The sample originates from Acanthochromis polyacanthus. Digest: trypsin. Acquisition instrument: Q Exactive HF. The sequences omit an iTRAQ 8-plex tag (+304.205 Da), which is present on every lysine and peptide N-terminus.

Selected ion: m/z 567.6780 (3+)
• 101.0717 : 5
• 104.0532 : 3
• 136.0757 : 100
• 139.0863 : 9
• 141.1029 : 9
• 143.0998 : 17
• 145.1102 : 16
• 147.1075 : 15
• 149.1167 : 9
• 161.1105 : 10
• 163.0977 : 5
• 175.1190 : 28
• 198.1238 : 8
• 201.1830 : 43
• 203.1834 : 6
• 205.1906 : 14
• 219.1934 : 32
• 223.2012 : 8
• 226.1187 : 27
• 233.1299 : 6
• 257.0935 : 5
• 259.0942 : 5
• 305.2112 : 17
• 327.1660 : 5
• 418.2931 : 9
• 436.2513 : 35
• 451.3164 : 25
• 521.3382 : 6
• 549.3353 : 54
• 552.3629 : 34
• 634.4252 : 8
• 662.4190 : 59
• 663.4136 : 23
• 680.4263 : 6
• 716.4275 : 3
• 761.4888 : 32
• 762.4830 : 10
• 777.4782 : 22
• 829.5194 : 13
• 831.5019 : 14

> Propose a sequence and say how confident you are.
MLIVYPQTK [near certain, 99%]

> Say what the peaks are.
101.07 immonium Q; 104.05 immonium M; 136.08 immonium Y; 198.12 internal PQ-CO; 226.12 internal PQ; 305.21 whole tag; 327.17 internal PQT; 436.25 b1; 451.32 y1; 521.34 a2; 549.34 b2; 552.36 y2; 634.43 a3; 662.42 b3; 680.43 y3; 761.49 b4; 777.48 y4